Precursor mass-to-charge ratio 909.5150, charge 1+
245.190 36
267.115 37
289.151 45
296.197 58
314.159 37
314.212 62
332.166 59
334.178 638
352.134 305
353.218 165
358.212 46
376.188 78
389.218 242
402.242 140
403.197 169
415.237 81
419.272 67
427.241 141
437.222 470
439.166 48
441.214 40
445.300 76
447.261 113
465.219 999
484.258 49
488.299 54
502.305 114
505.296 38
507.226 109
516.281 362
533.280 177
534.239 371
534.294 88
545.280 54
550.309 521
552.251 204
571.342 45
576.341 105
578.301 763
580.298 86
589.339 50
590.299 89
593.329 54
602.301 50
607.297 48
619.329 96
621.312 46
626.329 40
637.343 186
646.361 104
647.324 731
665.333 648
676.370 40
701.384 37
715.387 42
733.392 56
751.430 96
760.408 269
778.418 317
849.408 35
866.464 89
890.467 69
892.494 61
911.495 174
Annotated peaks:
245.190,y2
445.300,y4
576.341,y5
334.178,b3
465.219,b4
578.301,b5
665.333,b6
778.418,b7
314.212,y3-18
647.324,b6-18
760.408,b7-18
437.222,a4
550.309,a5
637.343,a6
892.494,prec-17
314.159,internal MIS-18
332.166,internal MIS
352.134,internal GYM
Peptide call: IGYMISLI
Estimated confidence: 99%
Other contenders: none
Modified residues: none; Calculated monoisotopic mass: 908.5041 Da; Error: +4.0 ppm; Backbone bonds with an ion: 5 of 7; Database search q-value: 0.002; Protein's organism: Homo sapiens; Precursor neutral mass: 908.508 Da

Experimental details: The sample was taken from Homo sapiens. The peptides were analyzed without enzymatic digestion. Instrument = timsTOF SCP.